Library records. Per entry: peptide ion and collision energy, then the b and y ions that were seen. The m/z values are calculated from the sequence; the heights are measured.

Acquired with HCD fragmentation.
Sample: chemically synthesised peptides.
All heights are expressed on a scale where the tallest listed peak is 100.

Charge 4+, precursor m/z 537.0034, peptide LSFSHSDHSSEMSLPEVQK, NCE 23
[147.1128] 2 "y1"
[201.1234] 2 "b2"
[275.1714] 1 "y2"
[300.6712] 76 "y5²⁺"
[357.2133] 3 "y6²⁺"
[374.2398] 3 "y3"
[466.2495] 1 "y8²⁺"
[478.1981] 5 "b13³⁺"
[503.2824] 5 "y4"
[600.3351] 100 "y5"
[607.7573] 20 "b11²⁺"
[648.9634] 1 "y17³⁺"
[673.2775] 19 "b12²⁺"
[677.9741] 1 "y18³⁺"
[713.4192] 4 "y6"
[716.7935] 75 "b13²⁺"
[773.3356] 9 "b14²⁺"
[774.3417] 3 "b7"
[800.4512] 3 "y7"
[886.3832] 1 "b16²⁺"

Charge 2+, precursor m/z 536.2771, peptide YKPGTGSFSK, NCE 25
[292.1656] 58 "b2"
[390.6980] 18 "y8²⁺"
[454.7455] 6 "y9²⁺"
[683.3359] 2 "y7"
[780.3887] 100 "y8"

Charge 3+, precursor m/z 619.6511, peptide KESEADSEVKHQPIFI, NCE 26
[132.1019] 23 "y1"
[258.1448] 5 "b2"
[279.1703] 100 "y2"
[438.6827] 3 "b8²⁺"
[474.2195] 5 "b4"
[488.2169] 2 "b9²⁺"
[489.3072] 23 "y4"
[491.2976] 7 "y8²⁺"
[545.2566] 5 "b5"
[599.3350] 17 "y10²⁺"
[617.3657] 2 "y5"
[620.7938] 8 "b11²⁺"
[660.2835] 18 "b6"
[684.8231] 49 "b12²⁺"
[692.3670] 3 "y12²⁺"
[733.3495] 9 "b13²⁺"
[747.3156] 4 "b7"
[754.4246] 4 "y6"
[789.8915] 91 "b14²⁺"
[800.4043] 22 "y14²⁺"
[863.4258] 23 "b15²⁺"
[864.9256] 20 "y15²⁺"
[876.3582] 11 "b8"
[882.5196] 4 "y7"
[975.4266] 5 "b9"
[1240.5804] 2 "b11"

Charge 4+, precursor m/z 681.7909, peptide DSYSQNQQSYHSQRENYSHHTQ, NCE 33
[147.0764] 37 "y1"
[203.0663] 84 "b2"
[248.1241] 90 "y2"
[339.1458] 2 "y8³⁺"
[366.1296] 23 "b3"
[385.1830] 76 "y3"
[453.1616] 17 "b4"
[508.5627] 8 "y12³⁺"
[522.2419] 9 "y4"
[562.9171] 5 "y13³⁺"
[581.2202] 2 "b5"
[586.2656] 23 "y9²⁺"
[591.9278] 13 "y14³⁺"
[609.2739] 11 "y5"
[613.5945] 2 "b15³⁺"
[634.6140] 8 "y15³⁺"
[650.2949] 10 "y10²⁺"
[677.3002] 13 "y16³⁺"
[693.8109] 49 "y11²⁺"
[713.2869] 6 "b12²⁺"
[715.3145] 56 "y17³⁺"
[734.9739] 3 "b18³⁺"
[758.0007] 31 "y18³⁺"
[762.3403] 51 "y12²⁺"
[772.3373] 7 "y6"
[787.0114] 100 "y19³⁺"
[841.3658] 23 "y20³⁺"
[843.8720] 22 "y13²⁺"
[870.3765] 6 "y21³⁺"
[886.3802] 3 "y7"
[887.3880] 63 "y14²⁺"
[919.8881] 3 "b15²⁺"
[951.4173] 36 "y15²⁺"
[1015.4466] 16 "y16²⁺"
[1072.4680] 33 "y17²⁺"
[1171.5239] 3 "y9"

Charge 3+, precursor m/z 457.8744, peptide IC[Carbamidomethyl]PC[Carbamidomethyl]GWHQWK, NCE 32
[147.1128] 77 "y1"
[274.1220] 31 "b2"
[299.6584] 3 "y4²⁺"
[333.1921] 38 "y2"
[392.6981] 2 "y5²⁺"
[421.2088] 4 "y6²⁺"
[461.2507] 16 "y3"
[501.2242] 35 "y7²⁺"
[549.7505] 100 "y8²⁺"
[598.3096] 30 "y4"
[629.7659] 13 "y9²⁺"
[784.3889] 7 "y5"
[841.4104] 40 "y6"
[1001.4410] 41 "y7"
[1098.4938] 2 "y8"

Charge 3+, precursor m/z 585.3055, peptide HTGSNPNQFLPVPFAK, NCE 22
[329.6998] 13 "y6²⁺"
[354.6566] 6 "b7²⁺"
[386.2418] 6 "y7²⁺"
[418.6859] 30 "b8²⁺"
[462.2711] 15 "y4"
[492.2201] 30 "b9²⁺"
[497.2103] 21 "b5"
[548.7621] 19 "b10²⁺"
[629.3531] 6 "y11²⁺"
[658.3923] 100 "y6"
[708.3060] 6 "b7"
[771.4763] 34 "y7"
[836.3646] 15 "b8"
[918.5447] 26 "y8"
[983.4330] 19 "b9"
[1046.6033] 6 "y9"
[1096.5171] 2 "b10"

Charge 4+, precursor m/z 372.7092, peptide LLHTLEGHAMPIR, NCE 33
[175.1190] 43 "y1"
[193.1315] 8 "y3²⁺"
[227.1754] 2 "b2"
[288.2030] 8 "y2"
[301.1678] 2 "b8³⁺"
[362.6998] 24 "y6²⁺"
[364.2343] 10 "b3"
[385.2558] 100 "y3"
[391.2105] 18 "y7²⁺"
[421.2205] 21 "y11³⁺"
[451.2481] 10 "b8²⁺"
[455.7318] 12 "y8²⁺"
[458.9152] 2 "y12³⁺"
[465.2820] 4 "b4"
[486.7667] 2 "b9²⁺"
[512.2739] 11 "y9²⁺"
[516.2963] 50 "y4"
[562.7977] 21 "y10²⁺"
[587.3334] 79 "y5"
[631.3271] 2 "y11²⁺"
[724.3923] 7 "y6"
[764.4301] 5 "b7"
[781.4138] 17 "y7"
[910.4564] 15 "y8"
[1023.5404] 3 "y9"
[1124.5881] 1 "y10"

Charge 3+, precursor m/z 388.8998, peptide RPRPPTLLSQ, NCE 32
[147.0764] 43 "y1"
[234.1084] 14 "y2"
[254.1611] 6 "b2"
[353.2114] 44 "b6²⁺"
[409.7534] 100 "b7²⁺"
[410.2623] 50 "b3"
[466.2954] 61 "b8²⁺"
[509.8115] 32 "b9²⁺"
[705.4155] 2 "b6"
[818.4995] 13 "b7"
[931.5836] 4 "b8"

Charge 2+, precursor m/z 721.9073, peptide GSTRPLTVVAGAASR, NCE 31
[175.1190] 32 "y1"
[262.1510] 2 "y2"
[333.1881] 4 "y3"
[402.2096] 65 "b4"
[404.2252] 2 "y4"
[406.7349] 3 "b8²⁺"
[456.2691] 3 "b9²⁺"
[461.2467] 8 "y5"
[491.7876] 3 "b10²⁺"
[520.2984] 15 "b11²⁺"
[521.3062] 8 "y11²⁺"
[532.2838] 13 "y6"
[555.8170] 5 "b12²⁺"
[591.3355] 5 "b13²⁺"
[599.3568] 6 "y12²⁺"
[631.3522] 16 "y7"
[634.8515] 2 "b14²⁺"
[649.8806] 8 "y13²⁺"
[713.3940] 100 "b7"
[730.4206] 16 "y8"
[812.4625] 8 "b8"
[831.4683] 18 "y9"
[911.5309] 9 "b9"
[944.5524] 6 "y10"
[982.5680] 7 "b10"
[1039.5895] 6 "b11"
[1041.6051] 90 "y11"
[1110.6266] 9 "b12"
[1181.6637] 9 "b13"
[1268.6957] 11 "b14"

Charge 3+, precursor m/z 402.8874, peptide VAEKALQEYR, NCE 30
[171.1128] 15 "b2"
[175.1190] 15 "y1"
[338.1823] 39 "y2"
[354.6874] 2 "y5²⁺"
[454.2534] 65 "y7²⁺"
[467.2249] 31 "y3"
[499.2875] 4 "b5"
[518.7747] 15 "y8²⁺"
[554.2933] 57 "y9²⁺"
[595.2834] 42 "y4"
[708.3675] 60 "y5"
[779.4046] 100 "y6"
[907.4996] 21 "y7"

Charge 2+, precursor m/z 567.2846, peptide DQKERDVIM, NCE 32
[150.0583] 63 "y1"
[244.0928] 45 "b2"
[263.1424] 40 "y2"
[329.1694] 7 "b5²⁺"
[386.6828] 83 "b6²⁺"
[436.2170] 45 "b7²⁺"
[445.7419] 19 "y7²⁺"
[492.7591] 35 "b8²⁺"
[509.7711] 15 "y8²⁺"
[633.3389] 16 "y5"
[657.3315] 10 "b5"
[762.3815] 51 "y6"
[772.3584] 54 "b6"
[871.4268] 100 "b7"
[890.4764] 78 "y7"
[984.5109] 35 "b8"

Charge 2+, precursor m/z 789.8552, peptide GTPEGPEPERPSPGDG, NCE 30
[159.0764] 3 "b2"
[256.1292] 2 "b3"
[345.1405] 19 "y4"
[385.1718] 3 "b4"
[442.1932] 4 "b5"
[456.2145] 2 "y9²⁺"
[529.2253] 6 "y6"
[569.2622] 5 "y11²⁺"
[597.7729] 8 "y12²⁺"
[662.2942] 1 "y13²⁺"
[668.2886] 2 "b7"
[685.3264] 5 "y7"
[710.8206] 100 "y14²⁺"
[761.3444] 1 "y15²⁺"
[814.3690] 1 "y8"
[911.4218] 33 "y9"
[1040.4644] 2 "y10"
[1050.4851] 3 "b10"
[1137.5171] 19 "y11"
[1194.5386] 28 "y12"
[1234.5698] 2 "b12"
[1323.5812] 6 "y13"
[1420.6339] 3 "y14"

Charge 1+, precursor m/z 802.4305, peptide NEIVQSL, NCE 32
[132.1019] 7 "y1"
[219.1339] 3 "y2"
[244.0928] 95 "b2"
[347.1925] 10 "y3"
[357.1768] 100 "b3"
[446.2609] 3 "y4"
[456.2453] 16 "b4"
[584.3038] 2 "b5"